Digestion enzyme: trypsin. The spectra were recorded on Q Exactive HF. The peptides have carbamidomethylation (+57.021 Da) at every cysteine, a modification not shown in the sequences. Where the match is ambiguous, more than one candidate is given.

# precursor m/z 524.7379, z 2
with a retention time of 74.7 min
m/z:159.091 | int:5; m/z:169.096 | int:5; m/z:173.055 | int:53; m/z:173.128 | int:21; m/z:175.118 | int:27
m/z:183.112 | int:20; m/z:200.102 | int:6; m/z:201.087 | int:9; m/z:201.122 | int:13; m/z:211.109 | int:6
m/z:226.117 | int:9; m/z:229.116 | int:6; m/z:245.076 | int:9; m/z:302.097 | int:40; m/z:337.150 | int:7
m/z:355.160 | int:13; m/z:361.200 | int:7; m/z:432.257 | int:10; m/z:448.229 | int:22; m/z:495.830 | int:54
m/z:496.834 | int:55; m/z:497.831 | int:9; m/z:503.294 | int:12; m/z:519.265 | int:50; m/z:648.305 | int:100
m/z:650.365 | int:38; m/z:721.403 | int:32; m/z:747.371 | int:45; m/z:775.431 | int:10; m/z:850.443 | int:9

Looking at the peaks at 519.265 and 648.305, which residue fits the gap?
gap=129.040; residue=glutamate (E); residue mass=129.043

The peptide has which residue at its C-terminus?
Arginine, i.e. R.

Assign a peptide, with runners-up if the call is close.
GDEVEASWR (99%)

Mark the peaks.
175.118: y(1) +R; 361.200: y(2) +W; 448.229: y(3) +S; 519.265: y(4) +A; 648.305: y(5) +E; 747.371: y(6) +V; 173.055: b(2) +GD; 302.097: b(3) +E; 201.087: internal EA; 201.122: internal EV-CO; 211.109: internal EV-H2O; 229.116: internal EV; 245.076: internal DE; 159.091: immonium W

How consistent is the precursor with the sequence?
Expected m/z 524.7383; deviation -0.8 ppm.

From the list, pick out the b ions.
b2 and b3.